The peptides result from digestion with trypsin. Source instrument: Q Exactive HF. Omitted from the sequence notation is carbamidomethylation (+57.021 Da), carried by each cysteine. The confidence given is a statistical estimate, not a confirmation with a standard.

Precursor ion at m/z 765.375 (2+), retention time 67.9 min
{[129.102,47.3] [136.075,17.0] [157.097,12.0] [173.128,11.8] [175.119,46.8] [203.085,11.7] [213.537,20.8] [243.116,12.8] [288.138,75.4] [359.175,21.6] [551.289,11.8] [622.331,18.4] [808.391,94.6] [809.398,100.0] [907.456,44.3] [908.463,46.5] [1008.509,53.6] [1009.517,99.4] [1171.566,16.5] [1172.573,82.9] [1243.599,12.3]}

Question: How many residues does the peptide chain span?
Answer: Length: 15 residues.

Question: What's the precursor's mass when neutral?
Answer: First m/z − 1.00728, then × 2: 1528.735 Da.

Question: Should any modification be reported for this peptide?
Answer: None to report.

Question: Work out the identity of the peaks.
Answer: 175.12 [y1 +R] | 551.29 [y5] | 622.33 [y6 +A] | 808.39 [y8 +GE] | 907.46 [y9 +V] | 1008.51 [y10 +T] | 1171.57 [y11 +Y] | 157.10 [b2 +GV] | 288.14 [b3 +M] | 359.18 [b4 +A] | 129.10 [a2] | 203.09 [int(MA)] | 136.08 [imm Y] | 908.46 [y9 isotope]

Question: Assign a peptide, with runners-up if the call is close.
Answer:
* GVMAYTVGEAAGTFR	99%

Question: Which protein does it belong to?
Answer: GNAT family N-acetyltransferase (NMQ05_11190, A0ACD4B2B8, Microbacterium maritypicum), residues 247 to 261 (not unique: other genes encoding it, 1).